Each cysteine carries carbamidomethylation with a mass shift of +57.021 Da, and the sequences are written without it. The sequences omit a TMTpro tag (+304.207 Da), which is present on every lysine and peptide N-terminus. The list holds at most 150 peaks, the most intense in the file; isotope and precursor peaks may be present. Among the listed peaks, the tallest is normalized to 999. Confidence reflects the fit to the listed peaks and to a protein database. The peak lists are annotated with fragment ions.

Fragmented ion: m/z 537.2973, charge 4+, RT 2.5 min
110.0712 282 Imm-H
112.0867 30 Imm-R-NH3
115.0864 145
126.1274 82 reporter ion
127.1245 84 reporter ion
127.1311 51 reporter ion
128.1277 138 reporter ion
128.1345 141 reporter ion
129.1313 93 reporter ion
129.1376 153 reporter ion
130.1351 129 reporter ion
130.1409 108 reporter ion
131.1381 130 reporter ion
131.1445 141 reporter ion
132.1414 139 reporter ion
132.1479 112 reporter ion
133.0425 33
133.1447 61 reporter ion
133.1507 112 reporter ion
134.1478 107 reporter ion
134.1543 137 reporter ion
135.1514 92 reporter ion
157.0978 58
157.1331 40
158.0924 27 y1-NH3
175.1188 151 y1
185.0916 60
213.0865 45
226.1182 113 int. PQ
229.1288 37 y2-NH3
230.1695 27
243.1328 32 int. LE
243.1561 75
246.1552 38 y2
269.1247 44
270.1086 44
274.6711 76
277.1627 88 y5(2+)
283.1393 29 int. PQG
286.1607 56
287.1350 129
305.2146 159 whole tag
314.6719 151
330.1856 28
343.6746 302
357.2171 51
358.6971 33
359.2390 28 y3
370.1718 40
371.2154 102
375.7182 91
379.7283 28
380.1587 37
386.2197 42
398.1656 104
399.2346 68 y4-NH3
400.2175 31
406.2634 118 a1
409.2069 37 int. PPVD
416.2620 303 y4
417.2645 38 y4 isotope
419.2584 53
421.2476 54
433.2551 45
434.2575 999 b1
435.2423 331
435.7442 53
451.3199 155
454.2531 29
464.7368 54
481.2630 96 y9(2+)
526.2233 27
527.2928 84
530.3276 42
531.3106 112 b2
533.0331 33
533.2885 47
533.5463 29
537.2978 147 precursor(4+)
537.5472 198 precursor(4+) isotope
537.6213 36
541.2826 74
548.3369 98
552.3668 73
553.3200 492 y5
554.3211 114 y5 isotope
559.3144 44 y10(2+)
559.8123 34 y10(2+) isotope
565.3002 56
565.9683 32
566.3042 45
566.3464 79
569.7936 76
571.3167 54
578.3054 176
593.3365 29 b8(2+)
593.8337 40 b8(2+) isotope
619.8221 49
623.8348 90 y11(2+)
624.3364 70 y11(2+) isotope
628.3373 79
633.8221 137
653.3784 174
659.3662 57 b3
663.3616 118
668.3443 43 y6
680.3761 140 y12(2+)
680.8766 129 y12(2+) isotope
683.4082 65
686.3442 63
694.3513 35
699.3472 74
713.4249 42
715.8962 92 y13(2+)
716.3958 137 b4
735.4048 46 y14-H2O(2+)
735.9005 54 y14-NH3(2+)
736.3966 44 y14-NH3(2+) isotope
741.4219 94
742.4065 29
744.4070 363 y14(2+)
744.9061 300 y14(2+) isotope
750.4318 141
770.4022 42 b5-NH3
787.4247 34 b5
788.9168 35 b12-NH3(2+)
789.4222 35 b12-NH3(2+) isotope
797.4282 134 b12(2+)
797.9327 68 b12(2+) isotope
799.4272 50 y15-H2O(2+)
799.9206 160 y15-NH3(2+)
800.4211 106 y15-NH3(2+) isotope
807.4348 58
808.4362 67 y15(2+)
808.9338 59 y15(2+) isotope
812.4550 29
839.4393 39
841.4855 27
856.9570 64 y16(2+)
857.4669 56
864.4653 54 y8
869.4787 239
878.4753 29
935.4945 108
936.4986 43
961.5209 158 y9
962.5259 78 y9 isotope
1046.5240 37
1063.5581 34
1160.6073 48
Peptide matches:
* EPQGALERPPVDHGLAR (prob. 0.99)
Mods: only the fixed ones | Chemical formula: C87[13C]7H153N27[15N]2O28 | Precursor error: -0.7 ppm | Explained intensity: 61% | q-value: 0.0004 | Species: Homo sapiens | Observed mass: 2145.160 Da | Residues the ladder does not order: P10-V11

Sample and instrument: The sample originates from Homo sapiens. The sample: run type: fraction series; material: spinal cord tissue; extract: high-pH reversed-phase peptide fraction; fraction: 54. Digestion: trypsin. Acquisition: HCD on Orbitrap Astral.